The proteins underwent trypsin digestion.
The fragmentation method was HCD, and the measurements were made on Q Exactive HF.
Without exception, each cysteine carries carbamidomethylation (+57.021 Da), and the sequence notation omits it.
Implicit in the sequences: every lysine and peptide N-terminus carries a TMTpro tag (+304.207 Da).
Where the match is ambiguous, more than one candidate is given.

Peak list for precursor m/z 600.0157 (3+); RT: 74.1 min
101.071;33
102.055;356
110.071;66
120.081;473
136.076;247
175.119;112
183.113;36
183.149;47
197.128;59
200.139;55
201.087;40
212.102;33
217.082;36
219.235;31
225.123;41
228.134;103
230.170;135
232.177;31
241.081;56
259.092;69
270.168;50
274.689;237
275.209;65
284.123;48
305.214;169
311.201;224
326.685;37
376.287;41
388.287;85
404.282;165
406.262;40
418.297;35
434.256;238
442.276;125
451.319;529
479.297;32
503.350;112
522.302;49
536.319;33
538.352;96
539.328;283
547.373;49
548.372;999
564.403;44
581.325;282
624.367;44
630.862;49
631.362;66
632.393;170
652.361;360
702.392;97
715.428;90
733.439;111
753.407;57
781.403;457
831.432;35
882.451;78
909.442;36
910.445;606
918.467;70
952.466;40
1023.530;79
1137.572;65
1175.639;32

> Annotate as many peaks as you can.
102.055 = Imm-E, 120.081 = Imm-F, 200.139 = int(LN-CO), 201.087 = int(AE), 228.134 = int(LN), 241.081 = int(EE-H2O), 259.092 = int(EE), 274.689 = y2(2+), 305.214 = intact tag, 406.262 = a1, 434.256 = b1, 451.319 = y1, 548.372 = y2, 581.325 = b2, 624.367 = a3, 652.361 = b3, 753.407 = a4, 781.403 = b4, 882.451 = a5, 910.445 = b5, 1023.530 = b6, 1137.572 = b7

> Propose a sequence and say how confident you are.
EFAEELNLPK, 0.99

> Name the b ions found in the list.
b1, b2, b3, b4, b5, b6 and b7.